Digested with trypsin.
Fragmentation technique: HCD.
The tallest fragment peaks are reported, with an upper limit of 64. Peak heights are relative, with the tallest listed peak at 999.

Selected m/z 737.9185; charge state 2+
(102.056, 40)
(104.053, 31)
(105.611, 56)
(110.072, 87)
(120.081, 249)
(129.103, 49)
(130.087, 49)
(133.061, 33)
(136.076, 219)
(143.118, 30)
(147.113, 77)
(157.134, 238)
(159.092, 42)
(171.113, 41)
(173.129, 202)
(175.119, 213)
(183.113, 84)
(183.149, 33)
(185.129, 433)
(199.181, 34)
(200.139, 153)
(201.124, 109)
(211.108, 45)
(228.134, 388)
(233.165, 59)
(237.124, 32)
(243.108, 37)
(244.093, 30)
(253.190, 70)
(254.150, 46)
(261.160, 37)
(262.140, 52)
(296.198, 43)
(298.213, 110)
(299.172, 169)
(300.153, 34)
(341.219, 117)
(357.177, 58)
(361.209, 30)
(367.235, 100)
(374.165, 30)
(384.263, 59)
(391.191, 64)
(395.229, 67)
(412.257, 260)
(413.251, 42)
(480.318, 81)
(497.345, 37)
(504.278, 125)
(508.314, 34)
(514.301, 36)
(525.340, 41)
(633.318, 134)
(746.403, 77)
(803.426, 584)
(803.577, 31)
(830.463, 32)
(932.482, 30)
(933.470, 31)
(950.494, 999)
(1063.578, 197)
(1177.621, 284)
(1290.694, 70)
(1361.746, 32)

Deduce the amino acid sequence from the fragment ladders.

For the precursor at m/z 737.9185 in charge state 2+, the neutral mass is 1473.822 Da.

y series, reading in from the C-terminus, initial value water plus a proton (19.018):
y1 175.119: +156.101 = R
y3 391.191: +216.072 = a gap consistent with D + T, or E + S
y4 504.278: +113.087 = L/I
y5 633.318: +129.040 = E
y6 746.403: +113.085 = L/I
y7 803.426: +57.023 = G
y8 950.494: +147.068 = F
y9 1063.578: +113.084 = L/I
y10 1177.621: +114.043 = N
y11 1290.694: +113.073 = L/I
y12 1361.746: +71.052 = A
Subtract the last y ion from the whole peptide (MH+): 113.08 = L/I

b series, read from the N-terminus, starting from a proton (1.007):
b2 185.129: +184.122 = a gap consistent with A + L/I
b3 298.213: +113.084 = L/I
b4 412.257: +114.044 = N
b5 525.340: +113.083 = L/I

Sequence with mass gaps: LALNLFGLEL<gap 216.072>R. L = Leu or Ile.

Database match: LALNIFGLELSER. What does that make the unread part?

Gap 216.072 -> SE (216.075)
Whole peptide: calculated 1473.819 Da, measured 1473.822.

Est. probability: 0.99
Peak identities: immonium E 102.056; immonium F 120.081; int GL-CO 143.118; a2 157.134; int GL 171.113; int LS-CO 173.129; y1 175.119; int LS-H2O 183.113; b2 185.129; int LN-CO 200.139; int LS 201.124; int LN 228.134; int IF-CO 233.165; int IF 261.160; b3 298.213; int ALN 299.172; int GLE 300.153; int LNI 341.219; y3-NH3 374.165; a4 384.263; y3 391.191; b4-NH3 395.229; b4 412.257; a5 497.345; y4 504.278; b5-NH3 508.314; b5 525.340; y5 633.318; y6 746.403; y7 803.426; y8-H2O 932.482; y8-NH3 933.470; y8 950.494; y9 1063.578; y10 1177.621; y11 1290.694; y12 1361.746